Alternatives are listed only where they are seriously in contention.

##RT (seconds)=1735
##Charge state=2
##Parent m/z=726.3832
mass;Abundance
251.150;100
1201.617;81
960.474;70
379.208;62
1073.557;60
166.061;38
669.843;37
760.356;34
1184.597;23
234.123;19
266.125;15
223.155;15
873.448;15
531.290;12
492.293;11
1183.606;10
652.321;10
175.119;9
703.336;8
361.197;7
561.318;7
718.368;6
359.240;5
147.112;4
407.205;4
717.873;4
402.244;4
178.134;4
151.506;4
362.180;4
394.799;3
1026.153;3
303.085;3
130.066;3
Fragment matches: 175.12 [y1]; 223.16 [a2]; 251.15 [b2]; 266.13 [internal-HQ]; 361.20 [b3-H2O]; 362.18 [b3-NH3]; 379.21 [b3]; 402.24 [y3]; 492.29 [b4]; 531.29 [y4]; 561.32 [b5-H2O]; 669.84 [y12++]; 703.34 [y6]; 717.87 [precursor-NH3++]; 760.36 [y7]; 873.45 [y8]; 960.47 [y9]; 1073.56 [y10]; 1183.61 [y11-H2O]; 1184.60 [y11-NH3]; 1201.62 [y11]
Interpretation: IHQISLGGDEK[+27.9949]AR - 90%
Theoretical neutral mass: 1450.7528 Da | Precursor error: -0.7 ppm | Intensity explained: 85% | Cleavages seen: 10 of 12 | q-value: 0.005 | Source protein: Propionyl CoA carboxylase beta subunit (lpg1827, Q5ZUH1) | Organism: Legionella pneumophila | Measured neutral mass: 1450.752 Da | Stretches of unproven order: G8-D9, K11-A12

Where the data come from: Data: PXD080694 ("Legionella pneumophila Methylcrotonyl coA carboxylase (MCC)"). The study covers Legionella pneumophila subsp. pneumophila and Legionella pneumophila subsp. pneumophila str. Philadelphia 1. Endogenous methylcrotonyl-CoA carboxylase from Legionella pneumophila was purified by affinity chromatography and resolved by SDS-PAGE. Excised gel bands were analysed by mass spectrometry to confirm the protein components identified in the cryo-EM structure. The sample: strain: Philadelphia 1 (ATCC 33152); extract: StrepXT affinity purification, SDS-PAGE gel band. The protein sample was treated with trypsin for digestion. The peptides were measured on Orbitrap Exploris 240.